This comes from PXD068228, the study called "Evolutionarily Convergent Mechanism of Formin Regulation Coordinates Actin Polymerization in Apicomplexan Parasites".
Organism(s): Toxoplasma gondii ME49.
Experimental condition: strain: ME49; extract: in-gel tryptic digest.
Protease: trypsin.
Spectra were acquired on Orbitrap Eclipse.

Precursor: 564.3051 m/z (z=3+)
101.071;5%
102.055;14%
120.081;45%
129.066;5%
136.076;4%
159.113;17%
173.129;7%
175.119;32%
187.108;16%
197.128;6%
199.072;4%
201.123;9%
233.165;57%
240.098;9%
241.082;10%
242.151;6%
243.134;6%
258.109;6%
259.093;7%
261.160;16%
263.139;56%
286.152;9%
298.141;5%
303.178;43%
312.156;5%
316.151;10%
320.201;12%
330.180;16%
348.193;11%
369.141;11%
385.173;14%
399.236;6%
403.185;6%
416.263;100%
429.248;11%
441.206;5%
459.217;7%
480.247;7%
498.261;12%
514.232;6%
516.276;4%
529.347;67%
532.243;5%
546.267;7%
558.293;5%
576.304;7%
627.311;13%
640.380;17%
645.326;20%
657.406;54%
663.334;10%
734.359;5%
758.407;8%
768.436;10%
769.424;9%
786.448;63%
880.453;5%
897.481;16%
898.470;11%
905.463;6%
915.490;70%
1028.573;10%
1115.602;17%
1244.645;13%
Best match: FISVESIEEQILQR
Match confidence: 0.99
Mods: none; Chemical formula: C75H123N19O25; Precursor mass error: -0.2 ppm; Intensity explained: 83%; Cleavages seen: 12 of 13; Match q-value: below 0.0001; From protein: SWI2/SNF2 Brahma-like putative (TGME49_278440, S8GAJ1); Position in protein: 1698-1711; Taxon: Toxoplasma gondii; Residues whose order the peaks leave open: F1-I2
Explained peaks:
101.071;5% "Imm-Q"
102.055;14% "Imm-E"
120.081;45% "Imm-F"
129.066;5% "?"
136.076;4% "?"
159.113;17% "internal SV-CO"
173.129;7% "internal IS-CO"
175.119;32% "y1"
187.108;16% "internal SV"
197.128;6% "?"
199.072;4% "?"
201.123;9% "internal IS"
233.165;57% "a2"
240.098;9% "internal EQ-H2O"
241.082;10% "internal EE-H2O"
242.151;6% "internal QI"
243.134;6% "internal IE"
258.109;6% "internal EQ"
259.093;7% "internal EE"
261.160;16% "b2"
263.139;56% "?"
286.152;9% "y2-NH3"
298.141;5% "internal SVE-H2O"
303.178;43% "y2"
312.156;5% "?"
316.151;10% "internal SVE"
320.201;12% "a3"
330.180;16% "b3-H2O"
348.193;11% "b3"
369.141;11% "?"
385.173;14% "?"
399.236;6% "y3-NH3"
403.185;6% "internal SVES"
416.263;100% "y3"
429.248;11% "b4-H2O"
441.206;5% "?"
459.217;7% "?"
480.247;7% "?"
498.261;12% "?"
514.232;6% "?"
516.276;4% "?"
529.347;67% "y4"
532.243;5% "?"
546.267;7% "?"
558.293;5% "?"
576.304;7% "b5"
627.311;13% "?"
640.380;17% "y5-NH3"
645.326;20% "b6-H2O"
657.406;54% "y5"
663.334;10% "b6"
734.359;5% "?"
758.407;8% "b7-H2O"
768.436;10% "y6-H2O"
769.424;9% "y6-NH3"
786.448;63% "y6"
880.453;5% "?"
897.481;16% "y7-H2O"
898.470;11% "y7-NH3"
905.463;6% "b8"
915.490;70% "y7"
1028.573;10% "y8"
1115.602;17% "y9"
1244.645;13% "y10"